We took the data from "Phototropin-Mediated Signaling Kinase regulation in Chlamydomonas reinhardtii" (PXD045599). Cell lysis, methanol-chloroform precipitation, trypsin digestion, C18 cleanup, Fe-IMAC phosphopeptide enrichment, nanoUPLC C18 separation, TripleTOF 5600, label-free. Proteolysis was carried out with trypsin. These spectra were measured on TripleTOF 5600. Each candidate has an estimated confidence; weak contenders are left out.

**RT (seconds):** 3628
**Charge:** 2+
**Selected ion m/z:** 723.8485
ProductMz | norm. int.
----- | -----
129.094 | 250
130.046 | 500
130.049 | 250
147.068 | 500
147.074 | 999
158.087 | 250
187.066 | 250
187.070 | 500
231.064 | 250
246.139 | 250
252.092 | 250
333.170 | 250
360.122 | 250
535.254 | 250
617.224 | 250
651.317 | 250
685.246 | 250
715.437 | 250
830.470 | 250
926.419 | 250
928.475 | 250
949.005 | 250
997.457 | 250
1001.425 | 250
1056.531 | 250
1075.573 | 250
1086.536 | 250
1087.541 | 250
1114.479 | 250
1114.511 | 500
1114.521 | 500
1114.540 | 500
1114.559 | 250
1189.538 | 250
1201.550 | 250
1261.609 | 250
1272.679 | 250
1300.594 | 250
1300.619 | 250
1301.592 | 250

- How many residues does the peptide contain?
  It has 13 residues.

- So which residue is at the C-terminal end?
  Glutamine, Q.

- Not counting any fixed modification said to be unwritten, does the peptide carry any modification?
  No, none to report.

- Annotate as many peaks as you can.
  130.049  y1-NH3
147.074  y1
187.070  b2
715.437  y6
830.470  y7
1001.425  b9
1056.531  y9-H2O
1114.511  b10
1201.550  b11
1300.594  b12
1301.592  b12 13C

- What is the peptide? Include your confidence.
  DAADDEDRLISVQ [very high, 99%]

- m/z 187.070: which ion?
  m/z 187.070 is identified as b2, representing the first 2 residues (DA), charge 1+.

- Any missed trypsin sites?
  Cleavage was missed after R8, for a total of 1.